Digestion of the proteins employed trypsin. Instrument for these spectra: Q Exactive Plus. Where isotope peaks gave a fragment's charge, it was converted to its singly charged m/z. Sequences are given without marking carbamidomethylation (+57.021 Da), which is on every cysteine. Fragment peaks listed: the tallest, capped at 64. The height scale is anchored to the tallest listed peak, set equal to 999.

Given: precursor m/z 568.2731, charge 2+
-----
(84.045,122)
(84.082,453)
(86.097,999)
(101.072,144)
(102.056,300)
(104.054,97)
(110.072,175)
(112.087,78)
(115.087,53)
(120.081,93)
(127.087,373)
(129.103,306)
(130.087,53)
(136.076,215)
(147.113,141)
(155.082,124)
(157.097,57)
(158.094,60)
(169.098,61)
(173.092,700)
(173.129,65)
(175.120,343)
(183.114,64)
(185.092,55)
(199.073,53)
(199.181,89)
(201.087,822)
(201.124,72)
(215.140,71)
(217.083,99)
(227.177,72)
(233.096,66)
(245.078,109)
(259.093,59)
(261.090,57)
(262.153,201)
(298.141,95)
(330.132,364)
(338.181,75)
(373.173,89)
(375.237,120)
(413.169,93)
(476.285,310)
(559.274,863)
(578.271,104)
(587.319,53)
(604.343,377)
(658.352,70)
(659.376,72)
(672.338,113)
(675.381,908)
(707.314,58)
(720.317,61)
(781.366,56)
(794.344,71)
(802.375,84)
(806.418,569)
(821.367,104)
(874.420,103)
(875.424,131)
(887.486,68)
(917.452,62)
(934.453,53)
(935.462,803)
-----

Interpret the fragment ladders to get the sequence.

Precursor m/z 568.2731, charge 2+, neutral mass 1134.532 Da.

Stepping through the y ions from the C-terminus, beginning from water plus a proton (19.018):
y1 175.120: +156.102 = R
y2 262.153: +87.033 = S
y3 375.237: +113.084 = L/I
y4 476.285: +101.048 = T
y5 604.343: +128.058 = Q
y6 675.381: +71.038 = A
y7 806.418: +131.037 = M
y8 935.462: +129.044 = E
Taking the last y ion from MH+ leaves 200.08 = a gap consistent with A + E

Here is the b series, read from the N-terminus and starting from a proton (1.007):
b2 201.087: +200.080 = a gap consistent with A + E
b3 330.132: +129.045 = E

These steps get as far as (200.080 Da)EMAQTLSR, leaving the gaps open. L = Leu or Ile.

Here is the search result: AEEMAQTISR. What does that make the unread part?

200.080 Da is AE, whose residues add up to 200.080.
Calculated mass 1134.534 Da; observed 1134.532 Da.

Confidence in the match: 99%
Identified fragments: 86.097 = Imm-L/I, 675.381 = y6+, 559.274 = p-H2O++, 201.087 = b2+, 935.462 = y8+, 173.092 = a2+, 806.418 = y7+, 604.343 = y5+, 330.132 = b3+, 175.120 = y1+, 476.285 = y4+, 102.056 = Imm-E, 262.153 = y2+, 101.072 = Imm-Q, 84.045 = Imm-E-H2O, 375.237 = y3+, 104.054 = Imm-M, 112.087 = Imm-R-NH3, 201.124 = int. IS, 215.140 = int. TI, 658.352 = y6-NH3+, 233.096 = int. EM-CO, 173.129 = int. IS-CO, 183.114 = int. IS-H2O, 917.452 = y8-H2O+, 158.094 = y1-NH3+, 259.093 = int. EE, 261.090 = int. EM, 587.319 = y5-NH3+